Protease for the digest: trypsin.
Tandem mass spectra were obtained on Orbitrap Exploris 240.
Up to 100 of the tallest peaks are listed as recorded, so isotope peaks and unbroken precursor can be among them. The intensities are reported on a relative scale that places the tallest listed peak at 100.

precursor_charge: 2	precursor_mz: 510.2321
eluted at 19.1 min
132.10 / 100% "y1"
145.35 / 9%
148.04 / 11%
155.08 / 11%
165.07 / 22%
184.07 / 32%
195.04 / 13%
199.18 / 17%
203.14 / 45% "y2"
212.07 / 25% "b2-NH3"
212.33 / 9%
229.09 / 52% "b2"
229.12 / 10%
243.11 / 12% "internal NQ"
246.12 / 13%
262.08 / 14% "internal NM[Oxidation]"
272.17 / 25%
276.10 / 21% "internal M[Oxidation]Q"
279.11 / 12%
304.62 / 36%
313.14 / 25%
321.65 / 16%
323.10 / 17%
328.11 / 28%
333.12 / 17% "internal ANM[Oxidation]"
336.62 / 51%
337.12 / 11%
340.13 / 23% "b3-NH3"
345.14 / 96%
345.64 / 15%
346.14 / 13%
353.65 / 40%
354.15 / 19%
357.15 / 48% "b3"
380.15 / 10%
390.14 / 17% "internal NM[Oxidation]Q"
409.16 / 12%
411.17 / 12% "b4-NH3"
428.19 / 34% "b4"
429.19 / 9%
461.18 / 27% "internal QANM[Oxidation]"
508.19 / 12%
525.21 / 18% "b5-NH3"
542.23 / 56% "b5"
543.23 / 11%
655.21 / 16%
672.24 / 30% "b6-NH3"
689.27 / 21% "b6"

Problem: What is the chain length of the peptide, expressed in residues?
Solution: Residue count: 9.

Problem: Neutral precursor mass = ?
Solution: Mass (neutral) 1018.450 Da, computed as (m/z − 1.00728) × 2.

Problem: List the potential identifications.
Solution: NNQANM[Oxidation]QAL 99%

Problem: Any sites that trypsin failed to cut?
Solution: Zero.

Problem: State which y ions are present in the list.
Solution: y1 and y2.

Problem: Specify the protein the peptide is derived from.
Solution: Propionyl CoA carboxylase beta subunit (lpg1827, Q5ZUH1, Legionella pneumophila), residues 17 to 25.